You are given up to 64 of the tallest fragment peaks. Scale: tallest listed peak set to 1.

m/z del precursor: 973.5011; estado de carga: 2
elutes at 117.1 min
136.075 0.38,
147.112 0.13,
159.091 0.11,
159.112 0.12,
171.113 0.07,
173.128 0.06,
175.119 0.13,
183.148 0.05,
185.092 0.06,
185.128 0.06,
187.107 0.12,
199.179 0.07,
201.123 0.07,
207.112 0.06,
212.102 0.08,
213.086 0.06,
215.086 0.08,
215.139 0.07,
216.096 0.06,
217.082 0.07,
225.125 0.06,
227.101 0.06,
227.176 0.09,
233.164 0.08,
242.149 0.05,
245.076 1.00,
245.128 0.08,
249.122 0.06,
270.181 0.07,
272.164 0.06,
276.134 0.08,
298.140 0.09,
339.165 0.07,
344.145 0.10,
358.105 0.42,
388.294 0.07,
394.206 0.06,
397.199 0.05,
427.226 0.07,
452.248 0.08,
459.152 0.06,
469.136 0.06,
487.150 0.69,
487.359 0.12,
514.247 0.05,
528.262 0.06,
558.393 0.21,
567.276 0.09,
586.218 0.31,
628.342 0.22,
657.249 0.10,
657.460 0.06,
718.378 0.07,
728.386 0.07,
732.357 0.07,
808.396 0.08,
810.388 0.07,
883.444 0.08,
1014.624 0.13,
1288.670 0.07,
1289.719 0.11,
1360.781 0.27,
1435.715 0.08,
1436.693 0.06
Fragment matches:
147.112 y1
215.086 a2
270.181 VVA internal
344.145 VDE internal
358.105 b3
388.294 y3
459.152 a4
469.136 b4-H2O
487.150 b4
487.359 y4
558.393 y5
586.218 b5
657.249 b6
657.460 y6
1014.624 y9
1360.781 y12
Putative IDs:
  C(pyrocam)VDEVAFQEEVVAVLKK (0.70)

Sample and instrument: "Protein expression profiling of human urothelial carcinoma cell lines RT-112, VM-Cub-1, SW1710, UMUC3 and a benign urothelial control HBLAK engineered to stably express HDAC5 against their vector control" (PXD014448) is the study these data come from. The sample material stems from Homo sapiens. Experimental condition: strain: HBLAK; material: cultured cells; genotype: empty vector control; health: benign urothelial; medium: CnT-Prime epithelial culture medium. Digestion was done with trypsin. Fragmentation was carried out by HCD, with Q Exactive as the instrument.